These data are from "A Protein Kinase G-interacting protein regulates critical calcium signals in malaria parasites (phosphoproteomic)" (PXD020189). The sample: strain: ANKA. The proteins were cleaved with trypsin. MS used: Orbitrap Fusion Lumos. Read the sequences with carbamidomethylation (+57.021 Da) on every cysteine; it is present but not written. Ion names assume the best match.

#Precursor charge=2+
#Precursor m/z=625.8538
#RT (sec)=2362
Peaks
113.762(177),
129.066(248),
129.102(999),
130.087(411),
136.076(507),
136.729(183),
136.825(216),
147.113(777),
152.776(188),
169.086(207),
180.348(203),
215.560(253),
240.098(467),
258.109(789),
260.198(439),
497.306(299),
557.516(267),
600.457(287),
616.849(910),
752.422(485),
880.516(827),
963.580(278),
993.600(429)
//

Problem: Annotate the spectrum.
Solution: 129.102 (y1-H2O); 130.087 (y1-NH3); 136.076 (imm Y); 147.113 (y1); 240.098 (b2-H2O); 258.109 (b2); 260.198 (y2); 497.306 (y8++); 616.849 (precursor-H2O++); 752.422 (y6); 880.516 (y7); 993.600 (y8)

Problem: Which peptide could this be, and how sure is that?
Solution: EQIKTEVYIK
Reliability: very strong
Alternative assignments: nothing close

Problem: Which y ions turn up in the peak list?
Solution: y1, y2, y6, y7 and y8.

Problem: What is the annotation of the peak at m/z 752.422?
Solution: m/z 752.422 represents y6, namely the last 6 residues (TEVYIK), charge 1+.

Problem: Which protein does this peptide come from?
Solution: nucleoside-diphosphate kinase (PBANKA_0104400, A0A509AAB1), residues 1235 to 1244.

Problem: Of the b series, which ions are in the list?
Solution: b2.